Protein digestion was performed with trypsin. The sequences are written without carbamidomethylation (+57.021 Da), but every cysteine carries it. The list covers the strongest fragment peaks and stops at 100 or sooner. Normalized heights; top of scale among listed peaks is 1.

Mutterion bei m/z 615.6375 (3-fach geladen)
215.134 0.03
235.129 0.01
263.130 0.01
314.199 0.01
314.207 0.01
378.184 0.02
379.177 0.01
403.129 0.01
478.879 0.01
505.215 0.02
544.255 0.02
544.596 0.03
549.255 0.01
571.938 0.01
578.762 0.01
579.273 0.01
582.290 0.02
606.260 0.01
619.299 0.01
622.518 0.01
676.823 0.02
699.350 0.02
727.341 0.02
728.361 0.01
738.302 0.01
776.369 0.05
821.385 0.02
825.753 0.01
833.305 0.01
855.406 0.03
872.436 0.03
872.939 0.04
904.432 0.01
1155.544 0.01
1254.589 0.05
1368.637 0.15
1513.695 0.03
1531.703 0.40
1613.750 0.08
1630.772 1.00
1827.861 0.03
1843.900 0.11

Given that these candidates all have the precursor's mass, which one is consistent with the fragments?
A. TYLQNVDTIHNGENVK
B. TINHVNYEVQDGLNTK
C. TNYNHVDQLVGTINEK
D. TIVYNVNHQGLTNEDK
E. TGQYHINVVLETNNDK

D, namely TIVYNVNHQGLTNEDK.

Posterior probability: 99%
Interpreted peaks:
215.134 → b(2)
314.207 → b(3)
505.215 → y(4)
606.260 → y(5)
619.299 → y(11)-NH3^2
776.369 → y(7)
872.436 → y(15)^2
872.939 → y(15)^2 isotope
904.432 → y(8)
1155.544 → y(10)
1254.589 → y(11)
1368.637 → y(12)
1513.695 → y(13)-H2O
1531.703 → y(13)
1613.750 → y(14)-NH3
1630.772 → y(14)